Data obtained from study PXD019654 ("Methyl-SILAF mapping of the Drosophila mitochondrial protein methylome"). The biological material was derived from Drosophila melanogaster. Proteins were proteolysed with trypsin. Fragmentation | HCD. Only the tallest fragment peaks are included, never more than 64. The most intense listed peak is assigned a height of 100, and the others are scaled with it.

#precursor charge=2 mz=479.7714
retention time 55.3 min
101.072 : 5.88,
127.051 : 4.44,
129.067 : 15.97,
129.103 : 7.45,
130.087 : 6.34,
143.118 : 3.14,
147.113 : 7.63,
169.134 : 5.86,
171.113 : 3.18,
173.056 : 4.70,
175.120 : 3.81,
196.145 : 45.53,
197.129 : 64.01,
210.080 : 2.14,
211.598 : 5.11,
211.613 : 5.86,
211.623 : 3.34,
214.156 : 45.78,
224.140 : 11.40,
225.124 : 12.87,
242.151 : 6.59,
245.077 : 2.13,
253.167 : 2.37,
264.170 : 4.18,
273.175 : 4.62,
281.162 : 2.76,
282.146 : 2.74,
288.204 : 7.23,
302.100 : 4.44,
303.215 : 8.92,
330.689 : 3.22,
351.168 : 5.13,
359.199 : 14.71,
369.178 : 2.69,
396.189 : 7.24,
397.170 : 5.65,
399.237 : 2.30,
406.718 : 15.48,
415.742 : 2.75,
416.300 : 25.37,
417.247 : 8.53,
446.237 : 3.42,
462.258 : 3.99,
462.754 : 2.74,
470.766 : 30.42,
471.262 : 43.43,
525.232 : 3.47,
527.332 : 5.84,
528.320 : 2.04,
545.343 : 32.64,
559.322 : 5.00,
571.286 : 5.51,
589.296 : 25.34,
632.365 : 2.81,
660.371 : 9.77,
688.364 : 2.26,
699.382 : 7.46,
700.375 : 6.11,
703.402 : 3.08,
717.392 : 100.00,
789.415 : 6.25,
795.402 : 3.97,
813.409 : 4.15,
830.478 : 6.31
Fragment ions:
ion	m/z
y1+ +K	147.113
y2+ +R	303.215
y3+ +L	416.300
y4+ +E	545.343
y4++	273.175
y5+ +D	660.371
y5++	330.689
y6+ +G	717.392
y6++	359.199
y7+ +I	830.478
y7++	415.742
b2+ +QI	242.151
b7++	406.718
y1-H2O+	129.103
y1-NH3+	130.087
y4-H2O+	527.332
y4-NH3+	528.320
y4-H2O++	264.170
y6-H2O+	699.382
b2-H2O+	224.140
b2-NH3+	225.124
b3-H2O+	281.162
b3-NH3+	282.146
b4-H2O+	396.189
b4-NH3+	397.170
b5-H2O+	525.232
b7-NH3+	795.402
a1+	101.072
a2+	214.156
parent-H2O++	470.766
parent-NH3++	471.262
int IG-CO	143.118
int IG	171.113
int GD	173.056
int DE	245.077
int GDE	302.100
int ELR	399.237
Proposed peptide: QIGDELRK
Posterior probability: 0.99
Could also be: n/a
PTMs: none | Formula: C40H71N13O14 | Calculated monoisotopic mass: 957.5243 Da | Backbone bonds with an ion: 7 of 7 | Source protein: aldehyde dehydrogenase (NAD(+)) (Aldh7A1, Q8SXQ1) | Organism: Drosophila melanogaster | Measured neutral mass: 957.528 Da | Residues the ladder does not order: none